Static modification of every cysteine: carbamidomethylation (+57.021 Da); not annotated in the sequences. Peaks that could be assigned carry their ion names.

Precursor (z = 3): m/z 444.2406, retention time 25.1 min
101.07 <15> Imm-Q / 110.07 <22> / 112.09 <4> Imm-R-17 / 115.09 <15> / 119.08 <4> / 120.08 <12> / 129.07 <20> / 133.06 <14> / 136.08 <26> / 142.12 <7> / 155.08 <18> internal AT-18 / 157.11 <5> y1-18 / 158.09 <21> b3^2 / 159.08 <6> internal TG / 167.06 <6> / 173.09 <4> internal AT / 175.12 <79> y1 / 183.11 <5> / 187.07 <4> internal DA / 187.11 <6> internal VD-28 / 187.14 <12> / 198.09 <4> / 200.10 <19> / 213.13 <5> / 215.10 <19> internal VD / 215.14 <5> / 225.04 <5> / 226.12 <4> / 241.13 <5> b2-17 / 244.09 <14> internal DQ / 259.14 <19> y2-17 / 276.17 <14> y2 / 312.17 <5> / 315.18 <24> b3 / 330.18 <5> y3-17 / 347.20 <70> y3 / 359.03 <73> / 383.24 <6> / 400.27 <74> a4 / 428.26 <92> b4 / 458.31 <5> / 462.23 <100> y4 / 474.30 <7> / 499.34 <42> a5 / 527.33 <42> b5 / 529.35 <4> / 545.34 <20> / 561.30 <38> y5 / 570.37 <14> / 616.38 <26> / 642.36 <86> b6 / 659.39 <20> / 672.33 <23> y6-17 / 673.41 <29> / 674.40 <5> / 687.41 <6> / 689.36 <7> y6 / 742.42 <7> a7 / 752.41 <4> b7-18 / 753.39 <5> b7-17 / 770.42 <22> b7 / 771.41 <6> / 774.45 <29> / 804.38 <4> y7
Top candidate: RTGIVDQVDATR
Reliability: 0.99
Mods: none
Molecular formula: C54H95N19O20
Bond coverage: 9 of 11
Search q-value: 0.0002
Source protein: DNA-directed RNA polymerase subunit beta (rpoB, A0A1I7NCW8)
Protein positions: 729-740
Precursor neutral mass: 1329.700 Da
Order not fixed by the main ion series: R1-G3

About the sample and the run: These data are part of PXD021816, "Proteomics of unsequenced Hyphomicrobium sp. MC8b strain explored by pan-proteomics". Organism(s): Hyphomicrobium sp. MC8b. Conditions of this sample: strain: MC8b; material: cells; medium: mineral minimal medium; time: exponential phase; genome: PRJEB40967. Peptides were produced with trypsin as the protease. The instrument in this experiment was Q Exactive HF.